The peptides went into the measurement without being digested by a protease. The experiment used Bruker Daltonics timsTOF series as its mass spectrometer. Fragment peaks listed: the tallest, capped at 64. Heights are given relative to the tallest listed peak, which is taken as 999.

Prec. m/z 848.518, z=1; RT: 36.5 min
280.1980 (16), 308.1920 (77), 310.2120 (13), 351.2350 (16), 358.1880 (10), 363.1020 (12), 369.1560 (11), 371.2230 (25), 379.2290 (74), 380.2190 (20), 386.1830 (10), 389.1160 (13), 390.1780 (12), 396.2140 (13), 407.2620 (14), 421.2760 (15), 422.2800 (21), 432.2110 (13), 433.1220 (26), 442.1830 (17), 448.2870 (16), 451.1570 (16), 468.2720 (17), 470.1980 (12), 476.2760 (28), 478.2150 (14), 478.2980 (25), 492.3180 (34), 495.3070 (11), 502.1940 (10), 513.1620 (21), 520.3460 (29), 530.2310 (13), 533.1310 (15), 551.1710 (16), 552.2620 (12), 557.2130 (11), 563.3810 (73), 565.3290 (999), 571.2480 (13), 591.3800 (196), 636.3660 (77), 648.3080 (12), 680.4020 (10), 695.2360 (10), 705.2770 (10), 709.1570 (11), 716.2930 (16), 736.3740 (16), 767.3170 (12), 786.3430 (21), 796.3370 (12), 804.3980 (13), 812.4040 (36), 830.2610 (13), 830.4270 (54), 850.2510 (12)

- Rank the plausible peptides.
  1) LVAPPLPAA, 0.95
2) LVAPPAALP, 0.05

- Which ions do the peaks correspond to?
  308.1920 [int. PPL] | 371.2230 [y4] | 379.2290 [int. APPL] | 468.2720 [y5] | 476.2760 [int. PPLPA] | 478.2980 [b5] | 563.3810 [a6] | 565.3290 [y6] | 591.3800 [b6] | 636.3660 [y7]

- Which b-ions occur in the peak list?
  b5 and b6.

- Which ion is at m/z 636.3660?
  At m/z 636.3660: y7, corresponding to the last 7 residues (APPLPAA), charge 1+.

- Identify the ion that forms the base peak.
  The peak at m/z 565.3290 belongs to y6, i.e. the last 6 residues (PPLPAA), charge 1+.

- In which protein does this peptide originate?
  BOS complex subunit NCLN (NCLN, Q969V3), residues 32 to 40.